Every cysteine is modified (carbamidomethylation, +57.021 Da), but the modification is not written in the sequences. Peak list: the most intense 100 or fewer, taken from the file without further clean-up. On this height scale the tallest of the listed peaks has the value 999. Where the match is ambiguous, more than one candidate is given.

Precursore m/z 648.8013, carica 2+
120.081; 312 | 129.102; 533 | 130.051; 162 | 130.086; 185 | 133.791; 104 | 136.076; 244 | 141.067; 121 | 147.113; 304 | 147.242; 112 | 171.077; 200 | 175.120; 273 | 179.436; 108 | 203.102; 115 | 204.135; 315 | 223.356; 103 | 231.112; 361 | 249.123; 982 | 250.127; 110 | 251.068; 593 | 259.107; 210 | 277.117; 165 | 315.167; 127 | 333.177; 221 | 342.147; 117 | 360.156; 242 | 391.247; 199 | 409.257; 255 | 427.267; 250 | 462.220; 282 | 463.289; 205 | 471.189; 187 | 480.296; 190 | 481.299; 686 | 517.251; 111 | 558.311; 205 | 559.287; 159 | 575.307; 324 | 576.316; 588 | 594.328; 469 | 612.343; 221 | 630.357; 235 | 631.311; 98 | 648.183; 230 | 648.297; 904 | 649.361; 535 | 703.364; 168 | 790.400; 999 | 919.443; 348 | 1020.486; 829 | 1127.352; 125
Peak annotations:
mz,ion
147.113,y1
204.135,y2
333.177,y3
462.220,y4
575.307,y5
703.364,y6
790.400,y7
919.443,y8
1020.486,y9
277.117,b2
129.102,y1-H2O
130.086,y1-NH3
315.167,y3-H2O
259.107,b2-H2O
360.156,b3-H2O
249.123,a2
120.081,imm(F)
250.127,a2+i
Proposed peptide: EFTESQLQ[+0.9840]EGK, 99%
Modified residues: deamidation on Q8 | Molecular formula: C55H85N13O23 | Share of listed intensity explained: 44% | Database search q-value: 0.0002 | Measured neutral mass: 1295.588 Da | Order taken from the database: E1-F2

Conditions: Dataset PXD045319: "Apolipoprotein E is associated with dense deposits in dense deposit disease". The analysed material came from Homo sapiens. Peptides were produced with trypsin as the protease.